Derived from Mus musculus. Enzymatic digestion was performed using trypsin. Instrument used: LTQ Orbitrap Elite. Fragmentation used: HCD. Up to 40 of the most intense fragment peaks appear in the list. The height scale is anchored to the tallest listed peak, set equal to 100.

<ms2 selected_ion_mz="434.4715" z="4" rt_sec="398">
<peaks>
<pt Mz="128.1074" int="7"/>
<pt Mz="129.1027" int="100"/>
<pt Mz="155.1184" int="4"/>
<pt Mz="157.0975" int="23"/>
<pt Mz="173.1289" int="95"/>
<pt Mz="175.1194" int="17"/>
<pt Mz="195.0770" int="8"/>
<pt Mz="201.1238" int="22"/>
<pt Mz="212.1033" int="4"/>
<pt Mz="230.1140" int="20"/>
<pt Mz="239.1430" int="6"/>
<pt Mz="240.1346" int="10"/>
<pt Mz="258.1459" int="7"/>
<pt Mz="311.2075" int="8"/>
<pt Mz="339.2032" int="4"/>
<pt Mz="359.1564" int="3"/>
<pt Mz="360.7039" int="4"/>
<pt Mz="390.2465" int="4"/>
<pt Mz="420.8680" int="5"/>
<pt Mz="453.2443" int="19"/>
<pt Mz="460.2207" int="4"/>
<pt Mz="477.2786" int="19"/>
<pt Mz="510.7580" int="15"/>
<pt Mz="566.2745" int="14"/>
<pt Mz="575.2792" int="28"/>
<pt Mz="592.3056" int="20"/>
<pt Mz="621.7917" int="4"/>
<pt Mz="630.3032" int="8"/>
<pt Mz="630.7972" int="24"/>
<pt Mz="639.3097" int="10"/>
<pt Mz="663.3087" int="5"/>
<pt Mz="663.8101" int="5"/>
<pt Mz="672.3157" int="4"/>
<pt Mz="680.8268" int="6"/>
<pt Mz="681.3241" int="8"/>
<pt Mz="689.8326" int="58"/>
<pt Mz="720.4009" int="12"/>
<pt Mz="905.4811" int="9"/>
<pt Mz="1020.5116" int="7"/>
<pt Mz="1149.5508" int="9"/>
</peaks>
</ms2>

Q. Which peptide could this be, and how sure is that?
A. {"GVTVTQEDGQKDSSKR": "very strong"}

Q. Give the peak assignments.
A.
175.1194  y_1
390.2465  y_3
477.2786  y_4
239.1430  y_4^2
592.3056  y_5
720.4009  y_6
360.7039  y_6^2
905.4811  y_8
453.2443  y_8^2
1020.5116  y_9
510.7580  y_9^2
1149.5508  y_10
575.2792  y_10^2
639.3097  y_11^2
689.8326  y_12^2
460.2207  y_12^3
157.0975  b_2
258.1459  b_3
566.2745  y_10-18^2
630.3032  y_11-18^2
630.7972  y_11-17^2
680.8268  y_12-18^2
681.3241  y_12-17^2
240.1346  b_3-18
339.2032  b_4-18
129.1027  a_2
173.1289  int VT-28
201.1238  int VT
212.1033  int TQ-18
230.1140  int TQ
359.1564  int TQE

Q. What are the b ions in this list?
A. b2 and b3.

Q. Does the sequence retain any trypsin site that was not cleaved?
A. The missed-cleavage count is 2, with no cut after K11 and K15.

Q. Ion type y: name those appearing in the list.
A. y1, y3, y4, y5, y6, y8, y9, y10, y11 and y12.

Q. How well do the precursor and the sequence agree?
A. The m/z should be 434.4709 in theory, so the error is +1.4 ppm.